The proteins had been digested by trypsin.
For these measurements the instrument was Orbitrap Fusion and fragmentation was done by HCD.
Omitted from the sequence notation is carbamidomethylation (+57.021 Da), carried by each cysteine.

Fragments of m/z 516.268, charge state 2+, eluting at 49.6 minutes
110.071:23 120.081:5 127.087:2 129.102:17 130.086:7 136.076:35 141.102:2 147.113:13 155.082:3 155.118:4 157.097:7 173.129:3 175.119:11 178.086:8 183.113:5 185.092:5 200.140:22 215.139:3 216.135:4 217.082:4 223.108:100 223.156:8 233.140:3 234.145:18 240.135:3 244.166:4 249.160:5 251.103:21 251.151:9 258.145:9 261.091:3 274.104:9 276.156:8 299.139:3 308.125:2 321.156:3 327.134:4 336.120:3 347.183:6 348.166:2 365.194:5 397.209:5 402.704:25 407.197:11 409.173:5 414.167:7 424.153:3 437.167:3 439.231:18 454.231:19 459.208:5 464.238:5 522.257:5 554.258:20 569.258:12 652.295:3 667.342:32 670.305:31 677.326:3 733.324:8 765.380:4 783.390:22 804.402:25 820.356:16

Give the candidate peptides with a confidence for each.
NIHLDTYR
Posterior probability: 99%
Other possibilities: none close

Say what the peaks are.
110.071: imm(H) | 136.076: imm(Y) | 175.119: y(1) | 200.140: a(2) | 321.156: y(2)-NH3 | 347.183: b(3)-H2O | 348.166: b(3)-NH3 | 365.194: b(3) | 402.704: y(6)(2+) | 439.231: y(3) | 554.258: y(4) | 667.342: y(5) | 677.326: b(6)-NH3 | 804.402: y(6)

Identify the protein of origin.
ABC transporter, ATP-binding protein (lmrA, D5RAK7), residues 409 to 416.